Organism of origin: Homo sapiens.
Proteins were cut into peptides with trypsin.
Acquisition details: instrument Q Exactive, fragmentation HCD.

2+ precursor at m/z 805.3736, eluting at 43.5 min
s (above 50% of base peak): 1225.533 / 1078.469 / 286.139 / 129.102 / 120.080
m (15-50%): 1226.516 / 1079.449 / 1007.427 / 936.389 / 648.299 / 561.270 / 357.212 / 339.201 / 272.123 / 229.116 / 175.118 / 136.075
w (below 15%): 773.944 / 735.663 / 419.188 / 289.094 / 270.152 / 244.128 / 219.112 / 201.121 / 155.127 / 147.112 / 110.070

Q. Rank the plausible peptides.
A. IDGVFAAC(+57.02)QSGSFDK(+8.01)
Posterior probability: 0.99

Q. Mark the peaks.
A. y1 = 155.127, y2 = 270.152, y5 = 561.270, y6 = 648.299, y8 = 936.389, y9 = 1007.427, y10 = 1078.469, y11 = 1225.533, b2 = 229.116, b3 = 286.139, a2 = 201.121, internal-FA = 219.112, internal-DGV = 272.123, internal-C(+57.02)Q = 289.094, internal-DGVF = 419.188, imm F = 120.080

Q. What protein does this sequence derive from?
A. Replication factor C subunit 4 (RFC4, P35249), residues 274 to 288.

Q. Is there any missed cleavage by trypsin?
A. Missed cleavages: none.

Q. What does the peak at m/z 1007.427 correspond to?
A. The peak at m/z 1007.427 is assigned to y9, which represents the last 9 residues (ACQSGSFDK), charge 1+.

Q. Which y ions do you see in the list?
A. y1, y2, y5, y6, y8, y9, y10 and y11.